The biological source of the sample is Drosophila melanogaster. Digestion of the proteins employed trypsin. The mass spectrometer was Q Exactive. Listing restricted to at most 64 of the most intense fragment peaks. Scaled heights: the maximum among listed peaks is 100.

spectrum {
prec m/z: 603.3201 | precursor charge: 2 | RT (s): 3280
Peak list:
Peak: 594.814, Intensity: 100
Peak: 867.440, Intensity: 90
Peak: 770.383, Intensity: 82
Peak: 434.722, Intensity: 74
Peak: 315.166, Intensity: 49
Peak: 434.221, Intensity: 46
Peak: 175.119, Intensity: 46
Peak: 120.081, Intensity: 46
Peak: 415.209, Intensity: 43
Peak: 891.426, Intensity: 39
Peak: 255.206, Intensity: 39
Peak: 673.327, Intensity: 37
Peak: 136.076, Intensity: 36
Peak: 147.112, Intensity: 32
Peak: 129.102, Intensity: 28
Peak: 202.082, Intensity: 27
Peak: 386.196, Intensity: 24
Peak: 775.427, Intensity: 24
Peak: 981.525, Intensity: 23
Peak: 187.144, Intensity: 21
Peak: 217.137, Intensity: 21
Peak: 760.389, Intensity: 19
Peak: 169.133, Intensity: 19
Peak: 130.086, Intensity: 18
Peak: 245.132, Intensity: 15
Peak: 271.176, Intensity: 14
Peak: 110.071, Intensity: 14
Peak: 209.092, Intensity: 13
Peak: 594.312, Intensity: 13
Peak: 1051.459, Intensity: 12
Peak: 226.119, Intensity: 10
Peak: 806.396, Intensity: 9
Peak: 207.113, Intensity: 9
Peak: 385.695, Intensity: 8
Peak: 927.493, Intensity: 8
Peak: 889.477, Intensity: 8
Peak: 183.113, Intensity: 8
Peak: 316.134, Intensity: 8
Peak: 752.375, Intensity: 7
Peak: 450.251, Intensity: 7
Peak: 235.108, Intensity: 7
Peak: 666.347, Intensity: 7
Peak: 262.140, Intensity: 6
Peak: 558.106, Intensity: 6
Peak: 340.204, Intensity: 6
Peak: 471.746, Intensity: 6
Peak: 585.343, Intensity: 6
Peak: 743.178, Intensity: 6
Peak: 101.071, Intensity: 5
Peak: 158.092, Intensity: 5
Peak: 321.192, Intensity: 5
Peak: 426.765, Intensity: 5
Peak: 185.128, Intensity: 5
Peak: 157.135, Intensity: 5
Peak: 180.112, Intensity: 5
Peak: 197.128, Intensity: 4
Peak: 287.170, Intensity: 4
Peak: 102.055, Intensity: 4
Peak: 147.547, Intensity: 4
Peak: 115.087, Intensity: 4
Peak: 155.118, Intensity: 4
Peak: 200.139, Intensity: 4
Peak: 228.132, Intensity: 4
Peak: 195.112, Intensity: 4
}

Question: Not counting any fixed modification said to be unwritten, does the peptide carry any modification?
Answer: No, there is none to report.

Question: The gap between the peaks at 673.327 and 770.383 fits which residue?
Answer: The match is proline (P): gap 97.056, residue mass 97.053.

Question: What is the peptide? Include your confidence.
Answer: QPLPPPWQDK, secure, 99%

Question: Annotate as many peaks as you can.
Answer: 101.07: a1, 129.10: y1-H2O, 130.09: y1-NH3, 147.11: y1, 209.09: b2-NH3, 226.12: b2, 262.14: y2, 321.19: b3-H2O, 385.70: y6++, 434.22: y7++, 594.31: precursor-H2O++, 673.33: y5, 752.38: y6-H2O, 770.38: y6, 867.44: y7

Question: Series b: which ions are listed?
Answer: b2.

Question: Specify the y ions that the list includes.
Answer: y1, y2, y5, y6 and y7.